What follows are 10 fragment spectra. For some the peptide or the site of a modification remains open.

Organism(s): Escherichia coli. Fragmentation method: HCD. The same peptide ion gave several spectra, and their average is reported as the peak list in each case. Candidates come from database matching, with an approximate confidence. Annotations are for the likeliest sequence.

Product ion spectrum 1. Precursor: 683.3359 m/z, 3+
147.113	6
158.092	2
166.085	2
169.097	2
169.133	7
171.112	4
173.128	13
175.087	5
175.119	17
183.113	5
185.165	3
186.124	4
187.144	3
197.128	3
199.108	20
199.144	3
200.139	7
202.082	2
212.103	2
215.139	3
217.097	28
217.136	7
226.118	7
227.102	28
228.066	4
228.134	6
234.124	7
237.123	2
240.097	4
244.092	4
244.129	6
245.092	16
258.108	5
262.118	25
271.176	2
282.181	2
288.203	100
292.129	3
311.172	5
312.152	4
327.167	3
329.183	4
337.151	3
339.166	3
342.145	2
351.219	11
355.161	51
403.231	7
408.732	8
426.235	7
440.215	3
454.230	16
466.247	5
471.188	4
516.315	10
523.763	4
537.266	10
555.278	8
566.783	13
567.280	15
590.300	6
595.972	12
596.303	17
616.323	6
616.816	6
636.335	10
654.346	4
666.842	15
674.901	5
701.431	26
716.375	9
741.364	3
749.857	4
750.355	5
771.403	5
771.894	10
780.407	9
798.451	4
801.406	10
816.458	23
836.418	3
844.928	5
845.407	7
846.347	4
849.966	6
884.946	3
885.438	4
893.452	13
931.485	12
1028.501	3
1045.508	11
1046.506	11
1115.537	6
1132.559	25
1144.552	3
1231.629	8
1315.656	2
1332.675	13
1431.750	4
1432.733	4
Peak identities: y1 +R 175.119, y2 +I 288.203, y3 +D 403.231, y4 +L 516.315, y6 +GK 701.431, y6++ 351.219, y7 +N[+0.9840] 816.458, y7++ 408.732, y8 +D 931.485, y8++ 466.247, y10 +SN 1132.559, y10++ 566.783, y11 +V 1231.629, y11++ 616.323, y12 +T 1332.675, y12++ 666.842, y13 +V 1431.750, y13++ 716.375, y14++ +Q 780.407, y15++ +E 844.928, y16++ +P 893.452, y16+++ 595.972, y1-NH3 158.092, y2-NH3 271.176, y7-H2O 798.451, y9-NH3 1028.501, y10-NH3 1115.537, y12-NH3 1315.656, y14-H2O++ 771.403, y14-NH3++ 771.894, y15-NH3++ 836.418, y16-NH3++ 884.946, b2-H2O 245.092, b3-H2O 342.145, b4-H2O 471.188, int(GK) 186.124, int(PE-CO) 199.108, int(QV-CO) 200.139, int(SN) 202.082, int(PE) 227.102, int(QV) 228.134, int(EQ-H2O) 240.097, int(EQ) 258.108, int(QVT-H2O) 311.172, int(QVT) 329.183, int(PEQ-H2O) 337.151, int(PEQ) 355.161, int(PEQV) 454.230, int(PEQVT) 555.278, int(PEQVTV) 654.346, y10++ iso1 567.280, y16+++ iso1 596.303, y11++ iso1 616.816, y16-NH3++ iso1 885.438, y13 iso1 1432.733
Proposed peptides:
- FN[+0.9840]PEQVTVSNDN[+0.9840]GKLDIR, 0.99

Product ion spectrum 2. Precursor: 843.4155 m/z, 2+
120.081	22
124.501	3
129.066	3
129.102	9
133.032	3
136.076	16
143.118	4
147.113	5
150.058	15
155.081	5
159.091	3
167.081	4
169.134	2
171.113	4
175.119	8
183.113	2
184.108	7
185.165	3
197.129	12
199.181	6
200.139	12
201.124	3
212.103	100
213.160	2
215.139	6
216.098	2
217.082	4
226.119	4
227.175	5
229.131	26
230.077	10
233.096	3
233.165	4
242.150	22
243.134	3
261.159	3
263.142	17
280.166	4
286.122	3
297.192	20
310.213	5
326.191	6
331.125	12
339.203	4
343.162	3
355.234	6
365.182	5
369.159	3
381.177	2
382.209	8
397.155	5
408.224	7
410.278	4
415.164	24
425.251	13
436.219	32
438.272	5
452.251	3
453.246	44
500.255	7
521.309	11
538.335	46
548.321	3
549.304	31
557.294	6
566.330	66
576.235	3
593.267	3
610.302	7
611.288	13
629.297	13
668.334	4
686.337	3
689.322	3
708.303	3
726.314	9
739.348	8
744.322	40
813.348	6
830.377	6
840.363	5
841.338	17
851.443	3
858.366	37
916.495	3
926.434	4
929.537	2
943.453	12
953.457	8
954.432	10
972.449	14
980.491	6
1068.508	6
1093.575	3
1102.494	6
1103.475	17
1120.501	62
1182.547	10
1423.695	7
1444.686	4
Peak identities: y1 +M 150.058, y2 +L 263.142, y10 1120.501, y13 +PNI 1444.686, b2 +GA 129.066, b3 +L 242.150, b4 +P 339.203, b5 +N 453.246, b6 +I 566.330, b9 +PGM 851.443, b10 +E 980.491, b11 +L 1093.575, b14 +TDN 1423.695, y5-NH3 576.235, y6-NH3 689.322, y10-H2O 1102.494, y10-NH3 1103.475, b5-NH3 436.219, b6-H2O 548.321, b6-NH3 549.304, a5 425.251, a6 538.335, int(PGM) 286.122, int(TDN) 331.125, int(DNL) 343.162, int(NIPG) 382.209, int(PGME) 415.164, int(LPNI) 438.272, int(PNIPGM) 610.302, int(PGMELT) 629.297
Proposed peptides:
- GALPNIPGMELTDNLM, 0.99

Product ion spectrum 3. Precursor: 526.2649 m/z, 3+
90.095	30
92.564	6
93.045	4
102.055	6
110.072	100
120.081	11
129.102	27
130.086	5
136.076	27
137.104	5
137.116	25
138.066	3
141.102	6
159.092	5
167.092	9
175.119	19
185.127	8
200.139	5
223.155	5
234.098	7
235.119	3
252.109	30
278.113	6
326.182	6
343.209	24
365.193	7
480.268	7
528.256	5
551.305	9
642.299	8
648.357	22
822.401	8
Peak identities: y1 +R 175.119, y3 +PA 343.209, y4 +H 480.268, y5 +A 551.305, y6 +P 648.357, y8 +CA 822.401, b3 +GGH 252.109, b4 +I 365.193, b5 +Y 528.256, b6 +N 642.299, y3-NH3 326.182, b3-H2O 234.098, int(HP) 235.119, int(YN) 278.113, imm H 110.072, imm Y 136.076
Proposed peptides:
- GGHIYNICAPAHPAR, 0.99

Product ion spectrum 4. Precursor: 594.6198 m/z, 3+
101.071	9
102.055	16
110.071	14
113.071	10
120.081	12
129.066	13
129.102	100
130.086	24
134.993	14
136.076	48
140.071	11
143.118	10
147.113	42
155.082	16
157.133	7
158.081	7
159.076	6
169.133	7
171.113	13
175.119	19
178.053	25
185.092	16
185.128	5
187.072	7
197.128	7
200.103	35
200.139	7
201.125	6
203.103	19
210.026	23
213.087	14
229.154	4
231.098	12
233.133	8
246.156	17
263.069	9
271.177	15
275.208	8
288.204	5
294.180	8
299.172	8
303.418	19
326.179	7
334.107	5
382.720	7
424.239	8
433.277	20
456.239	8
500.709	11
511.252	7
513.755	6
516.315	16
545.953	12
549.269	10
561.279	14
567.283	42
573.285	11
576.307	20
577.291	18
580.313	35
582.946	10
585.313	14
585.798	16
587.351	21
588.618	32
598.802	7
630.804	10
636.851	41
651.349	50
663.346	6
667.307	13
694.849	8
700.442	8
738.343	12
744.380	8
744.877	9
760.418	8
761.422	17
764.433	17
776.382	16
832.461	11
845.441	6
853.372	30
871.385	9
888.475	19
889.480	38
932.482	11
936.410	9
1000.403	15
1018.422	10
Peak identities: y1 +K 147.113, y2 +K 275.208, y4 +SA 433.277, y5 +M[+15.9949] 580.313, y6 +A 651.349, y6++ 326.179, y7 +L 764.433, y7++ 382.720, y8++ +M[+15.9949] 456.239, y9++ +D 513.755, y10++ +A 549.269, y11++ +Y 630.804, y12++ +K 694.849, y13++ +Y 776.382, b2 +ET 231.098, b7 871.385, b8 +M[+15.9949] 1018.422, y1-H2O 129.102, y1-NH3 130.086, y5-CH4SO 516.315, y6-CH4SO 587.351, y6-CH4SO++ 294.180, y7-CH4SO 700.442, y8-CH4SO++ 424.239, y11-CH4SO++ 598.802, y13-CH4SO++ 744.380, b2-H2O 213.087, b5-H2O 667.307, b6-H2O 738.343, b7-H2O 853.372, b8-H2O 1000.403, b8-H2O++ 500.709, a1 102.055, a2 203.103, prec-CH4SO+++ 573.285, prec-H2O+++ 588.618, int(ADM[+15.9949]) 334.107, imm Y 136.076, y13-CH4SO++ iso1 744.877
Proposed peptides:
- ETYKYADM[+15.9949]LAM[+15.9949]SAKK, 0.99

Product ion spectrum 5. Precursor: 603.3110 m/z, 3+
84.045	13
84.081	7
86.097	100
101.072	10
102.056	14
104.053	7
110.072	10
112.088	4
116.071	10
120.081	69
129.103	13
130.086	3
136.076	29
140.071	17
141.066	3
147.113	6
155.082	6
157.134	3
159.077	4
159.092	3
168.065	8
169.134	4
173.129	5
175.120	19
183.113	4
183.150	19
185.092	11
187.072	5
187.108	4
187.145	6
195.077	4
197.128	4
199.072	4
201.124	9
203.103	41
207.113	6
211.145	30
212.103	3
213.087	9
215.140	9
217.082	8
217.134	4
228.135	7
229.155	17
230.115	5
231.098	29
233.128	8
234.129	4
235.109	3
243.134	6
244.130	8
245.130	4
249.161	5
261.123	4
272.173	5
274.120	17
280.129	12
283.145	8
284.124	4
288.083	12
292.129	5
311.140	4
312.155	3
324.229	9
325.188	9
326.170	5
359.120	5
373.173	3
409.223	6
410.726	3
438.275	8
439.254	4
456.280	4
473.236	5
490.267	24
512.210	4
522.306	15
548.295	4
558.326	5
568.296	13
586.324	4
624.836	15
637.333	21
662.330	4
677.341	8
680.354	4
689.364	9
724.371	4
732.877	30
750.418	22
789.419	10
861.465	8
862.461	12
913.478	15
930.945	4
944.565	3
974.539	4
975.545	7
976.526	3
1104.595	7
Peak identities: y1 +R 175.120, y6++ 410.726, y9++ +SVE 568.296, y10++ +L 624.836, y11++ +E 689.364, y12++ +S 732.877, y13++ +L 789.419, b2 +ET 231.098, y11-H2O++ 680.354, y12-NH3++ 724.371, b2-H2O 213.087, b3-H2O 326.170, a1 102.056, a2 203.103, imm E-H2O 84.045, imm L/I 86.097, imm R-NH3 112.088, imm F 120.081
Proposed peptides:
- ETLSELSVEEVFNRR, 0.99

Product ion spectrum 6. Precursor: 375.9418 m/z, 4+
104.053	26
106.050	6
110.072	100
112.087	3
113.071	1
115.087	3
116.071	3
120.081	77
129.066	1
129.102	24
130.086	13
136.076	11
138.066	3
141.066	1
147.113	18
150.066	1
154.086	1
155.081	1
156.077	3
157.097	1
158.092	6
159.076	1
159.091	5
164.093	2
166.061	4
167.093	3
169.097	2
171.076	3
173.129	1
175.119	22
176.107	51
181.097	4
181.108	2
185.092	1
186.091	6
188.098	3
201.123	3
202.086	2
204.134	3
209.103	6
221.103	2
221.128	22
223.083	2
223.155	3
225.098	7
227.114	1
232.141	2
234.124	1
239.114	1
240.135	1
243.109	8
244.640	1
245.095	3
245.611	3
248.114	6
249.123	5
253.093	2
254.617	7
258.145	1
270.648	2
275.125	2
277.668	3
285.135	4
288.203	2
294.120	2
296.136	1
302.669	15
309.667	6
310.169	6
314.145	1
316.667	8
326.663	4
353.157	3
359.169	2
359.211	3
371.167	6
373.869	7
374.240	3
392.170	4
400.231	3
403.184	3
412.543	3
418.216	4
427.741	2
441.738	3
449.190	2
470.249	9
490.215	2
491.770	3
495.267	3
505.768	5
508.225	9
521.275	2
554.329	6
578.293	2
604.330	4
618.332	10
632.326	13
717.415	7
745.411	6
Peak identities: y1 +S 106.050, y2 +H 243.109, y3 +A 314.145, y4 +G 371.167, y5 +H 508.225, y5++ 254.617, y11++ 578.293, y12+++ +P 418.216, b2 +FT 249.123, y2-H2O 225.098, y3-H2O 296.136, y4-H2O 353.157, y5-H2O 490.215, y5-H2O++ 245.611, a2 221.128, int(HGAH) 403.184, int(PSRPG) 495.267, int(PSRPGH) 632.326, imm H 110.072, imm R-NH3 112.087, imm F 120.081
Proposed peptides:
- FTPSRPGHLHGAHS, 0.99

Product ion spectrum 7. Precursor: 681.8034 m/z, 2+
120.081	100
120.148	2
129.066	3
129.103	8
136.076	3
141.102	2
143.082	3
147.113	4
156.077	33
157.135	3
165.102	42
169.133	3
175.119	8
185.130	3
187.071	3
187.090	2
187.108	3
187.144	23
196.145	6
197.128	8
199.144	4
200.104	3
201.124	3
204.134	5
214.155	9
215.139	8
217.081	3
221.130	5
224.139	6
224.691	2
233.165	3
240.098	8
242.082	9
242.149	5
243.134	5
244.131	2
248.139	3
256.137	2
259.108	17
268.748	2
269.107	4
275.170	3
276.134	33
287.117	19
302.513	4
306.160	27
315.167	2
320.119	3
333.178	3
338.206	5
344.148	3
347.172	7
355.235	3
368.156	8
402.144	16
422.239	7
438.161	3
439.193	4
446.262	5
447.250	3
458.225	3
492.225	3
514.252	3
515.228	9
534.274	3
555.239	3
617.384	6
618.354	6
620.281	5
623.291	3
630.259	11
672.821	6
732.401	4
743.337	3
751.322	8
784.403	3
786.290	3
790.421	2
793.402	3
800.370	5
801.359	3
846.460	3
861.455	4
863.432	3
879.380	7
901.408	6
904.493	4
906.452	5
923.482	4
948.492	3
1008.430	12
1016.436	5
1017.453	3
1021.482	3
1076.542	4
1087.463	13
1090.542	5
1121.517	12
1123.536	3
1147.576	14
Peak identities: y1 +H 156.077, y2 +M 287.117, y3 +D 402.144, y4 +I 515.228, y5 +D 630.259, y6 +I 743.337, y8 +TG 901.408, y9 +D 1016.436, y10 +A 1087.463, b2 +FQ 276.134, b3 +A 347.172, y2-H2O 269.107, b2-NH3 259.108, a2 248.139, int(DID) 344.148, imm F 120.081, y9 iso1 1017.453
Proposed peptides:
- FQADTGIDIDMH, 0.99

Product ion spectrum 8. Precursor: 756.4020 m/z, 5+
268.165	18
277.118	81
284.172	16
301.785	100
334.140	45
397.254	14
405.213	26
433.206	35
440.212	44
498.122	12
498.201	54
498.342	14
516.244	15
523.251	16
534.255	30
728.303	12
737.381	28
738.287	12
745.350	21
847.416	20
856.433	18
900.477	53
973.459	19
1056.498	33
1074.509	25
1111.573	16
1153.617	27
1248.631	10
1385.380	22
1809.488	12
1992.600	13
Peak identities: y2 +HK 284.172, y3 +L 397.254, y10 1111.573, y11 +H 1248.631, y21++ 1153.617, b2 +FE 277.118, b3 +G 334.140, b4 +V 433.206, b5 +T 534.255, b7 +PN 745.350, b9 +LD 973.459, b10 +T 1074.509, b5-H2O 516.244, b10-H2O 1056.498, a4 405.213, int(PNLD) 440.212
Proposed peptides:
- FEGVTPNLDTITALPVQGLHVDLVHGKDDVAELHK, 0.90

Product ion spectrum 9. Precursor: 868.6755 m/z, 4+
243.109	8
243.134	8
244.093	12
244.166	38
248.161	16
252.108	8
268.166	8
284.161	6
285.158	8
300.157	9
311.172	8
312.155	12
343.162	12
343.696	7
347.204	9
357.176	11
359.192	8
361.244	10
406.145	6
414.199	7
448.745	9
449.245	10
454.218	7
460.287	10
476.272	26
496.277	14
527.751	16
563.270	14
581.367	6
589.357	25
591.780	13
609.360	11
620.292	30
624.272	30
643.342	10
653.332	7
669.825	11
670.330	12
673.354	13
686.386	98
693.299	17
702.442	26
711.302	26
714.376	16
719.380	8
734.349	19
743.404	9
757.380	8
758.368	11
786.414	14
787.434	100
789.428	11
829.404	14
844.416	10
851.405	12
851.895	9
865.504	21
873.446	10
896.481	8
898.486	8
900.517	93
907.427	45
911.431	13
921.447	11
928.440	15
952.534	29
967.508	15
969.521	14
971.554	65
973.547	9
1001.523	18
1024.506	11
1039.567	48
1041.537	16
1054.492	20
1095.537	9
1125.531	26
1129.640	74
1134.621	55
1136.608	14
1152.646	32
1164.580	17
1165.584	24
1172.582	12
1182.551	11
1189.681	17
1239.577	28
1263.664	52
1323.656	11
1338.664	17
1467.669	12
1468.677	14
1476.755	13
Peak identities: y2 +TK 248.161, y3 +I 361.244, y4 +D 476.272, y5 +I 589.357, y6 +L 702.442, y7 +Y 865.504, y8 +S 952.534, y9 +S 1039.567, y10 +L 1152.646, b9 928.440, b10 +L 1041.537, y11-H2O 1263.664, b7-NH3 653.332, b10-NH3 1024.506, b11-NH3 1095.537, b13-H2O 1323.656, int(GLN) 285.158, int(GEL) 300.157
Proposed peptides:
- GGLNLTNEELAQTFTEWNN[+0.9840]GELSSYLIDITK, 0.75
- GGLNLTNEELAQTFTEWN[+0.9840]NGELSSYLIDITK, 0.10

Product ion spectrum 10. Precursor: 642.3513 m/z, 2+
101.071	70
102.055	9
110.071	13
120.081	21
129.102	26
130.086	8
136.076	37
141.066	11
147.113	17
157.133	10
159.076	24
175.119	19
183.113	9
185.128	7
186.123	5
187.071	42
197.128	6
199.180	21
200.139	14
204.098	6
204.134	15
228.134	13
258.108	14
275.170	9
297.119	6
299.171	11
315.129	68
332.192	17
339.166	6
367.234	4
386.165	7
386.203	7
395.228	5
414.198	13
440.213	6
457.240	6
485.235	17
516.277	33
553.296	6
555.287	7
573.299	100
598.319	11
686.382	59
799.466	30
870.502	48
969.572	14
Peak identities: y1 +K 147.113, y2 +G 204.134, y3 +A 275.170, y4 +G 332.192, y6 +PS 516.277, y7 +G 573.299, y8 +L 686.382, y9 +I 799.466, y10 +A 870.502, y11 +V 969.572, b2 +GE 187.071, b3 +Q 315.129, b4 +V 414.198, b5 +A 485.235, b6 +I 598.319, y1-H2O 129.102, y1-NH3 130.086, y2-H2O 186.123, y7-H2O 555.287, b3-H2O 297.119, a2 159.076, a4 386.203, a5 457.240, int(AI-CO) 157.133, int(AI) 185.128, int(QV-CO) 200.139, int(QV) 228.134, int(EQ) 258.108, int(QVA) 299.171, imm Q 101.071, imm E 102.055
Proposed peptides:
- GEQVAILGPSGAGK, 0.99